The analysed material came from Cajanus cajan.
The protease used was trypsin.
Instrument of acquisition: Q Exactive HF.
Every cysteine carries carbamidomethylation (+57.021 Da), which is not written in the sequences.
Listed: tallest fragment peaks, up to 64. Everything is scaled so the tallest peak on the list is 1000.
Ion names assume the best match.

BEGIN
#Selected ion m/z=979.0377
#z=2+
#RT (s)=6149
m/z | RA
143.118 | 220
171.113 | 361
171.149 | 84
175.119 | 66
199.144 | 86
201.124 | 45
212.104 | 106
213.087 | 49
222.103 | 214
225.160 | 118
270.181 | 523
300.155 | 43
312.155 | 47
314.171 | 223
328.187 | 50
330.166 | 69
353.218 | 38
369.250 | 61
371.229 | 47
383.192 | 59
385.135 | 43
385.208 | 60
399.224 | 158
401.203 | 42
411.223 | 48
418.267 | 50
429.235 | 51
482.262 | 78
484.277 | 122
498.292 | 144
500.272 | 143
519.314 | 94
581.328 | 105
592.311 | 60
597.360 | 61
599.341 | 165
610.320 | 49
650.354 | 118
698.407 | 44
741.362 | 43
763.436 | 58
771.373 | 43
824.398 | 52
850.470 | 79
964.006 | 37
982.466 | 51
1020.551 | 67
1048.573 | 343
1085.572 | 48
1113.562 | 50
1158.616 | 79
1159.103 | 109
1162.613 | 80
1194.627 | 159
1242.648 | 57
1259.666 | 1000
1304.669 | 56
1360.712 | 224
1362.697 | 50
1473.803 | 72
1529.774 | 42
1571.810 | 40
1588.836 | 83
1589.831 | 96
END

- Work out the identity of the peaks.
  418.267 is y4, 519.314 is y5, 650.354 is y6, 763.436 is y7, 850.470 is y8, 1048.573 is y10, 1162.613 is y11, 1259.666 is y12, 1360.712 is y13, 1473.803 is y14, 1588.836 is y15, 171.113 is b2, 270.181 is b3, 369.250 is b4, 484.277 is b5, 597.360 is b6, 698.407 is b7, 1194.627 is b12, 1242.648 is y12-NH3, 1571.810 is y15-NH3, 143.118 is a2, 171.149 is int. VV-CO, 199.144 is int. VV, 201.124 is int. SL, 212.104 is int. PN, 312.155 is int. DLT-H2O, 314.171 is int. VVD, 328.187 is int. VDL, 330.166 is int. DLT, 399.224 is int. PTSL, 429.235 is int. VDLT, 610.320 is int. PNPTSL, 1589.831 is y15 isotope

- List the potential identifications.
  AVVVDLTPNPTSLMTSALK (firm, 99%)